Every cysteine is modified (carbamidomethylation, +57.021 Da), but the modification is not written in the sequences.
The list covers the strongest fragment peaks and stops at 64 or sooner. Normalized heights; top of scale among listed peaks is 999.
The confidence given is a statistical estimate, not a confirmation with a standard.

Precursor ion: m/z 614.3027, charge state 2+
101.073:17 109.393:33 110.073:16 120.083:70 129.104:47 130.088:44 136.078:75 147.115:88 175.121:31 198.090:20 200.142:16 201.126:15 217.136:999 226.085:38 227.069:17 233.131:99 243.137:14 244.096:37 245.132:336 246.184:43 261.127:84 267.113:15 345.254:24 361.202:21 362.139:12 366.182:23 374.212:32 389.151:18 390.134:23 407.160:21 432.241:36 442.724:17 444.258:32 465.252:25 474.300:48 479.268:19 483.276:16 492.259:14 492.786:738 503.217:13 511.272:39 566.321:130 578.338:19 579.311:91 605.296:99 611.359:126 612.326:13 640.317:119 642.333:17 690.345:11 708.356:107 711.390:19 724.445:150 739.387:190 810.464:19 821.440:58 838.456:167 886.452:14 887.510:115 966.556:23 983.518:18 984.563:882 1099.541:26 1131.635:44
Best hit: QDYLEFAWR
Conf.: good
Modified residues: none
Error: +15.3 ppm
Intensity explained: 14%
Species: Carnobacterium maltaromaticum
Residues whose order the peaks leave open: none
Peak identities: 708.356 -> y5, 605.296 -> precursor-H2O²⁺, 579.311 -> y4, 136.078 -> immonium Y, 120.083 -> immonium F, 821.440 -> y6, 226.085 -> b2-H2O, 244.096 -> b2, 432.241 -> y3, 175.121 -> y1, 1099.541 -> y8, 390.134 -> b3-NH3, 407.160 -> b3, 361.202 -> y2, 389.151 -> b3-H2O, 101.073 -> a1, 227.069 -> b2-NH3, 503.217 -> b4-NH3, 690.345 -> y5-H2O

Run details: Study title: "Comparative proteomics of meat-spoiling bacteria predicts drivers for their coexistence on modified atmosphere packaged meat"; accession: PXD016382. Conditions of this sample: material: bacterial cells; medium: meat simulation medium; time: exponential growth phase. Digested with trypsin. Spectra were acquired by HCD fragmentation; the instrument was Q Exactive HF-X.